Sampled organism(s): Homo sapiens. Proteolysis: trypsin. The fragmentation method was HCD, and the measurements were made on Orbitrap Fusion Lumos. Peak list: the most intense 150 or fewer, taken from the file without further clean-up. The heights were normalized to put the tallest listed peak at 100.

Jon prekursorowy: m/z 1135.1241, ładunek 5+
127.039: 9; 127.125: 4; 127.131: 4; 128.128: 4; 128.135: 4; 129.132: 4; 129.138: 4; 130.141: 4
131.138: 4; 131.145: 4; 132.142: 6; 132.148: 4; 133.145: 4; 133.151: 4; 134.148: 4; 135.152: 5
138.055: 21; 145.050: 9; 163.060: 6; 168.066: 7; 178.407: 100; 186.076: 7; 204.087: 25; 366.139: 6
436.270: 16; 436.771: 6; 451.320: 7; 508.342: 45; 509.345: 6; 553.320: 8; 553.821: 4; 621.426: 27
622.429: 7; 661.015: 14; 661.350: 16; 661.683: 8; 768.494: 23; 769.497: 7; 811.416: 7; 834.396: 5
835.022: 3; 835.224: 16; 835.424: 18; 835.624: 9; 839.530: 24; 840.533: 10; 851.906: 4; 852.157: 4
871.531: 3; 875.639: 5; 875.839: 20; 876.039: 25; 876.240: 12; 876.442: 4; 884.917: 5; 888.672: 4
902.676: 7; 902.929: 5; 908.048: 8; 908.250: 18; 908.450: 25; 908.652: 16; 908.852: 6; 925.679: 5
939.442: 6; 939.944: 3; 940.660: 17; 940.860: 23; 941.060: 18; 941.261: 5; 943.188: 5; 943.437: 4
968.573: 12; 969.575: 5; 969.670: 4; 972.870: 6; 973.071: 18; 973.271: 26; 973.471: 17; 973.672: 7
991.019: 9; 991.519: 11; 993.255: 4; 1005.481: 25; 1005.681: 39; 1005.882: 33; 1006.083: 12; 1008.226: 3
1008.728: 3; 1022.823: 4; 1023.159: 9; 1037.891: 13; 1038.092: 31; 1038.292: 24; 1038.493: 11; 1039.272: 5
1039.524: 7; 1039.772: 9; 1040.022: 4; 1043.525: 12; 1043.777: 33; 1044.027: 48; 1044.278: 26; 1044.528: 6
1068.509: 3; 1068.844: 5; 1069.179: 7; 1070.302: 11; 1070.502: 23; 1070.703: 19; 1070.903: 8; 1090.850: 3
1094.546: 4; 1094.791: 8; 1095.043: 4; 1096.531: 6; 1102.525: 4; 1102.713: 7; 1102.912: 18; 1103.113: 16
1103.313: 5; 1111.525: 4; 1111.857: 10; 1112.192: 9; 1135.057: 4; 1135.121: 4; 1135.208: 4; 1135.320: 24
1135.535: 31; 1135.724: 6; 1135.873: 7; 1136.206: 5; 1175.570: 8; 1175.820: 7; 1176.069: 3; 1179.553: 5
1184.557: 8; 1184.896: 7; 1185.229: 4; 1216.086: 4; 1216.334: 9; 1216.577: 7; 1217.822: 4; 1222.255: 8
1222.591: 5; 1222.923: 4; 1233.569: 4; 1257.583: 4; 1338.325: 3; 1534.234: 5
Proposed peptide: (tmtpro)-VVRPDSELGERPPEDN(HexNAc2Hex8)QSFQYDHEAFLGK(tmtpro) at M+1 90%
Elemental formula: C227[13C]14H375N45[15N]4O106
Calculated mass: 5669.5811 Da
Backbone bonds with an ion: 9 of 28
Peak identities: 1044.027 Y1++++ 2nd isotope, 508.342 y2, 1043.777 Y1++++ isotope, 621.426 y3, 973.271 Y5^5 2nd isotope, 1044.278 Y1++++ 3rd isotope, 876.039 Y2^5 2nd isotope, 908.450 Y3^5 2nd isotope, 204.087 ox HexNAc, 839.530 y5, 768.494 y4, 138.055 ox HexNAc fragment, 875.839 Y2^5 isotope, 973.071 Y5^5 isotope, 835.424 Y1^5 2nd isotope, 908.250 Y3^5 isotope, 973.471 Y5^5 3rd isotope, 661.350 b15+++ isotope, 908.652 Y3^5 3rd isotope, 436.270 b5++, 835.224 Y1^5 isotope, 661.015 b15+++, 1043.525 Y1++++, 876.240 Y2^5 3rd isotope, 968.573 y6, 991.519 b15++ isotope, 840.533 y5 isotope, 991.019 b15++, 835.624 Y1^5 3rd isotope, 661.683 b15+++ 2nd isotope, 553.320 y7++, 908.048 Y3^5, 1039.524 b16-NH3++, 769.497 y4 isotope, 451.320 y1, 622.429 y3 isotope, 186.076 ox HexNAc-H2O, 168.066 ox HexNAc-2H2O, 436.771 b5++ isotope, 509.345 y2 isotope, 366.139 ox HexHexNAc, 972.870 Y5^5, 132.142 tag reporter, 875.639 Y2^5, 135.152 tag reporter, 969.575 y6 isotope, 133.145 tag reporter, 133.151 tag reporter, 130.141 tag reporter, 131.138 tag reporter, 1040.022 b16-NH3++ isotope, 131.145 tag reporter, 132.148 tag reporter, 553.821 y7++ isotope, 134.148 tag reporter, 129.138 tag reporter, 127.131 tag reporter, 127.125 tag reporter, 128.135 tag reporter, 129.132 tag reporter, 128.128 tag reporter, 835.022 Y1^5, 871.531 b5